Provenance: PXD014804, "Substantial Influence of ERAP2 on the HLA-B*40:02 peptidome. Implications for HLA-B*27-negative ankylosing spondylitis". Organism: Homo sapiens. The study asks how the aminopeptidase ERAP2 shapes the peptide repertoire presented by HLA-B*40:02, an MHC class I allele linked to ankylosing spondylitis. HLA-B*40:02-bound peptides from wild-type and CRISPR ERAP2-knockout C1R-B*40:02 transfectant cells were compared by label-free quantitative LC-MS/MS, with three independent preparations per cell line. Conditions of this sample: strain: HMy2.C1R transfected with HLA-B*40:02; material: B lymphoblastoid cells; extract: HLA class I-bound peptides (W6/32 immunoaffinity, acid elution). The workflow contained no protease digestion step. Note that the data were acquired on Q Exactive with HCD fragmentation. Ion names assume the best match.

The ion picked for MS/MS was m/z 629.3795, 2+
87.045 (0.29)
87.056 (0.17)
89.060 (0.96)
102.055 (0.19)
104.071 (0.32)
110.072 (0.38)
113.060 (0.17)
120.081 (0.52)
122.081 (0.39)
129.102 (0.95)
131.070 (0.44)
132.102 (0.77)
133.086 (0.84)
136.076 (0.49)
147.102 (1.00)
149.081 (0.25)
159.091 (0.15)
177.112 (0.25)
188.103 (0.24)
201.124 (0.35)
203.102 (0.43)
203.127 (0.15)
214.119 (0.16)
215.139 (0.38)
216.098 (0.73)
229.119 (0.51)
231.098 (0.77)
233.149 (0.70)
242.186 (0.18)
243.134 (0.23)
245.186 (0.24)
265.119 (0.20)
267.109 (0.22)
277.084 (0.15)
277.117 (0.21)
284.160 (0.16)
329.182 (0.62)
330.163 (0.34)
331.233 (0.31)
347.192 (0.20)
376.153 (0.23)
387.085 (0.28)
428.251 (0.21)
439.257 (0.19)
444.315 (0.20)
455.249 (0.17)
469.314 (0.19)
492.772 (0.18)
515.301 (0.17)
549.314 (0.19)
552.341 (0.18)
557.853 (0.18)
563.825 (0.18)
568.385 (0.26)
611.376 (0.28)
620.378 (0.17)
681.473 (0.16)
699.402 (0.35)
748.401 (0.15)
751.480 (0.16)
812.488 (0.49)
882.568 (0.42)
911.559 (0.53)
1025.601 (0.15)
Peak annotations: y1 at 132.102 | y2 at 233.149 | y3 at 347.192 | b2 at 231.098 | b6 at 699.402 | b7 at 812.488 | b8 at 911.559 | b9 at 1025.601 | b10 2+ at 563.825 | y2-H2O at 215.139 | y3-H2O at 329.182 | y3-NH3 at 330.163 | y4-H2O at 428.251 | b4-NH3 at 455.249 | a2 at 203.102 | int(IKNL) at 469.314 | imm N at 87.056 | imm E at 102.055
Peptide matches:
* TEIKNLLVNTL (prob. 90%)
Backbone bonds with an ion: 6 of 10
Protein: Sortilin-related receptor (SORL1, Q92673)